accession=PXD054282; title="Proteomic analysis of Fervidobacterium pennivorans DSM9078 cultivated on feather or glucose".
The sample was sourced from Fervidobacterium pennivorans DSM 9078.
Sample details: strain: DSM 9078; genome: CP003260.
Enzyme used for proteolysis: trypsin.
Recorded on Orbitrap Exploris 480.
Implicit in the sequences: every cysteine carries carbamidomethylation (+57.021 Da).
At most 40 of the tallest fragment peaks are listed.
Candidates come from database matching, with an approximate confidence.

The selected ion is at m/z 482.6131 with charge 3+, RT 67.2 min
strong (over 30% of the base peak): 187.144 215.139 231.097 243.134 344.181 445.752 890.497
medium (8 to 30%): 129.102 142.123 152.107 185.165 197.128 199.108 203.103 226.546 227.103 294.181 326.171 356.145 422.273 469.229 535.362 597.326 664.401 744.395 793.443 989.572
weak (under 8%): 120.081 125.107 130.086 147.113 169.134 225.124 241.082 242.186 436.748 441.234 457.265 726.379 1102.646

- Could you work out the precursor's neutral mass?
  1444.817 Da. Working: subtract the proton mass 1.00728 from the m/z, then multiply by 3.

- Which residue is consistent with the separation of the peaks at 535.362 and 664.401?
  It works out to 129.039, which fits glutamate (E) (residue mass 129.043).

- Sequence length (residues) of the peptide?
  Its length is 12 residues.

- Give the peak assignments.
  147.113 is y1 +K, 294.181 is y2 +F, 422.273 is y3 +K, 535.362 is y4 +L, 664.401 is y5 +E, 793.443 is y6 +E, 890.497 is y7 +P, 445.752 is y7^2+, 989.572 is y8 +V, 1102.646 is y9 +L, 215.139 is b2 +LT, 344.181 is b3 +E, 457.265 is b4 +L, 129.102 is y1-H2O, 130.086 is y1-NH3, 436.748 is y7-H2O^2+, 197.128 is b2-H2O, 326.171 is b3-H2O, 187.144 is a2, 199.108 is internal PE-CO, 203.103 is internal TE-CO, 225.124 is internal EL-H2O, 227.103 is internal PE, 231.097 is internal TE, 242.186 is internal LK, 243.134 is internal EL, 356.145 is internal PEE, 469.229 is internal PEEL, 597.326 is internal PEELK, 744.395 is internal PEELKF, 120.081 is Imm-F

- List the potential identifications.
  #1 LTELVPEELKFK (0.99)

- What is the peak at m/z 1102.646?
  The peak at m/z 1102.646 is assigned to y9, which represents the last 9 residues (LVPEELKFK), charge 1+.

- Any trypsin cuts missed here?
  Missed after K10; count 1.

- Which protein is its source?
  Uridine kinase (Ferpe_0373, H9UAH0), residues 410 to 421.

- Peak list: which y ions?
  y1, y2, y3, y4, y5, y6, y7, y8 and y9.